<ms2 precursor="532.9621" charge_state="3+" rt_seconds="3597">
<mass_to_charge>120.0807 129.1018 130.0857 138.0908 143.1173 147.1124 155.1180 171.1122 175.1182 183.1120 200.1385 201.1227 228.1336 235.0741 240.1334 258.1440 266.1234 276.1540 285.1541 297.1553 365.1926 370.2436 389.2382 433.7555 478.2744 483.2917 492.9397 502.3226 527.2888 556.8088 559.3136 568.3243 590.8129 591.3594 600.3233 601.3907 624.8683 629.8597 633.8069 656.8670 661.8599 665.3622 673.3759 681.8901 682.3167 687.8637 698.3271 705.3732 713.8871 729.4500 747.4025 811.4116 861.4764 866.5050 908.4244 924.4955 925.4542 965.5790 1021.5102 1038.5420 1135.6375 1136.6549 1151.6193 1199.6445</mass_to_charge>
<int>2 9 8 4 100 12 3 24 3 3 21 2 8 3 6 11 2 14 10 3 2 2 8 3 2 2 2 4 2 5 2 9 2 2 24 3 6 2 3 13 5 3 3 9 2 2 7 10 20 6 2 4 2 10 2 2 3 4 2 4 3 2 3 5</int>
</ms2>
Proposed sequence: GLNLSM(+15.99)VHQVLIEK
Estimated probability: 0.99
Not ruled out: -
Mods: oxidation on M6; Species: Nitrososphaera viennensis; Residues whose order the peaks leave open: G1-L2
Matched peaks:
y1	147.1124
y2	276.1540
y3	389.2382
y4	502.3226
y5	601.3907
y6	729.4500
y7	866.5050
y7^2	433.7555
y8	965.5790
y8^2	483.2917
y9^2	556.8088
y10	1199.6445
y10^2	600.3233
y11^2	656.8670
y12^2	713.8871
b2	171.1122
b3	285.1541
y1-18	129.1018
y1-17	130.0857
y2-18	258.1440
y10-64	1135.6375
y10-64^2	568.3243
y11-64^2	624.8683
y12-64^2	681.8901
y12-17^2	705.3732
a2	143.1173
p-17^3	527.2888
int LS-18	183.1120
int LN-28	200.1385
int LS	201.1227
int LN	228.1336
int SM(+15.99)	235.0741
int HQ	266.1234
int VHQ	365.1926
int HQVL	478.2744

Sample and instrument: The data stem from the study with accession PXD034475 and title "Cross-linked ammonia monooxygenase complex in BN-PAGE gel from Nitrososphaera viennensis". Material from Nitrososphaera viennensis EN76 was analysed. Conditions of this sample: strain: EN76; material: membrane protein complex (ammonia monooxygenase band); treatment: DSSO cross-linking; medium: freshwater medium with ammonium chloride and pyruvate, continuous culture; extract: DDM membrane extract, BN-PAGE band 7. Proteins were proteolysed with trypsin. Spectra were acquired by HCD fragmentation; the instrument was Q Exactive HF.